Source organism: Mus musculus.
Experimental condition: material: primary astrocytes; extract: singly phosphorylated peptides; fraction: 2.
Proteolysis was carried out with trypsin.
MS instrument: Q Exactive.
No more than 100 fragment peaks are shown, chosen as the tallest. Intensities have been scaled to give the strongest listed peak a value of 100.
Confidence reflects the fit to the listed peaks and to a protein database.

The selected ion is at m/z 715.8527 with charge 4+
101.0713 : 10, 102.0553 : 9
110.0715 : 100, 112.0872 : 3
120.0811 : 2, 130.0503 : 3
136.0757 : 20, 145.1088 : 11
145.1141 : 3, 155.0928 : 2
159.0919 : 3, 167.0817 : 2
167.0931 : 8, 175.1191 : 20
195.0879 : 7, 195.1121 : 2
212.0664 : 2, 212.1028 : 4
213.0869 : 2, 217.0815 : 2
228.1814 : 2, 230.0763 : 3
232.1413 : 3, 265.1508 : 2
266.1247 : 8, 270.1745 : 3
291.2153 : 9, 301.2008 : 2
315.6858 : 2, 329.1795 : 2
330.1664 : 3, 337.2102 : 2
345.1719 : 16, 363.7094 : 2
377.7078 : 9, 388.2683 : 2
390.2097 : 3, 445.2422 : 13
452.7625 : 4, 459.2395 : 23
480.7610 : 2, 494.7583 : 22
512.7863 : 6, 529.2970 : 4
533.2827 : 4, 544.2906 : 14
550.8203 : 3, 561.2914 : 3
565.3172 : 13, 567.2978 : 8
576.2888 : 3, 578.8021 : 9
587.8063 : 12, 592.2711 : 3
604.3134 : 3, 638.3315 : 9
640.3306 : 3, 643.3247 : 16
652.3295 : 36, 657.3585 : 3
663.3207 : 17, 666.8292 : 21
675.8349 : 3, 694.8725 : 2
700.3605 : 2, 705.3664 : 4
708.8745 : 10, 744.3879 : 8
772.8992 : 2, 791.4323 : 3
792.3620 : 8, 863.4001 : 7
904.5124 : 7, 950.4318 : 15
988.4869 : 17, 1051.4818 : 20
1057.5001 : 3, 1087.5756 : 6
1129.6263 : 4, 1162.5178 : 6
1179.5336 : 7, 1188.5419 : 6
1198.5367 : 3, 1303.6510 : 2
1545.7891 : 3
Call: [+144.1021]-NNRQPYAVSELAGHQTSAESWGTGR
Assignment confidence: confident
Chemical formula: C118[13C]3H186N39[15N]O41; From protein: Large ribosomal subunit protein uL4 (Rpl4, Q9D8E6); Location: 47-71; Taxon: Mus musculus; Order not fixed by the main ion series: N1-R3, G22-T23
Peak identities: y1 = 175.12, y2 = 232.14, y4 = 390.21, y5 = 576.29, y6 = 663.32, y7 = 792.36, y8 = 863.40, y9 = 950.43, y10 = 1051.48, y11 = 1179.53, b3 = 529.30, b3^2 = 265.15, b4 = 657.36, b4^2 = 329.18, b5^2 = 377.71, b6^2 = 459.24, b7^2 = 494.76, b8 = 1087.58, b8^2 = 544.29, b9^2 = 587.81, b10 = 1303.65, b10^2 = 652.33, b11^2 = 708.87, b12^2 = 744.39, b13^2 = 772.90, b14^3 = 561.29, y11-NH3 = 1162.52, b4-NH3 = 640.33, b9-H2O^2 = 578.80, b10-H2O^2 = 643.32, b11-NH3^2 = 700.36, int(GH-CO) = 167.09, int(GH) = 195.09, int(SE) = 217.08, int(HQ) = 266.12, int(SEL) = 330.17, imm(Q) = 101.07, imm(E) = 102.06, imm(H) = 110.07, imm(R-NH3) = 112.09, imm(Y) = 136.08, imm(W) = 159.09, intact tag = 145.11